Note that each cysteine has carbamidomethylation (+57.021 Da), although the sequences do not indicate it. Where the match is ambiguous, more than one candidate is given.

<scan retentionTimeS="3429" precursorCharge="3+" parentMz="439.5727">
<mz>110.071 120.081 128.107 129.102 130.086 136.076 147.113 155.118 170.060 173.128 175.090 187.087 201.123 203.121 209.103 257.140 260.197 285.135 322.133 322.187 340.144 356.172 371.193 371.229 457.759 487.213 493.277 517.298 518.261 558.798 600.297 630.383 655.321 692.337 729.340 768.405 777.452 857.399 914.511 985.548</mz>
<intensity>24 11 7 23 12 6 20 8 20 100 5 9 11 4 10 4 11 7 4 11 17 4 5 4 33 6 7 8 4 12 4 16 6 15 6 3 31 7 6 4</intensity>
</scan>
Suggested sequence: TVMAHFLEQIK
Estimated probability: 99%
Calculated mass: 1315.6958 Da
Error: +0.3 ppm
Matched intensity: 77%
Bonds covered: 8 of 10
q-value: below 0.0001
Protein's organism: Sulfurospirillum multivorans
Neutral mass: 1315.696 Da
Ions assigned: 173.128 = a2 | 457.759 = y7 2+ | 777.452 = y6 | 110.071 = H immonium | 129.102 = y1-H2O | 147.113 = y1 | 340.144 = internal MAH | 630.383 = y5 | 130.086 = y1-NH3 | 558.798 = y9 2+ | 260.197 = y2 | 201.123 = b2 | 120.081 = F immonium | 209.103 = internal AH | 517.298 = y4 | 285.135 = internal HF | 493.277 = y8 2+ | 914.511 = y7 | 487.213 = internal MAHF | 371.193 = internal LEQ | 371.229 = y3-NH3 | 257.140 = internal HF-CO | 518.261 = internal FLEQ | 356.172 = internal AHF | 985.548 = y8

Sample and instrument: Organisms in this study: Sulfurospirillum multivorans and Sulfurospirillum cavolei NBRC 109482. Sample details: material: cells; extract: crude extract, short SDS gel cleanup. The proteins underwent trypsin digestion. MS instrument: Orbitrap Fusion | fragmentation: HCD.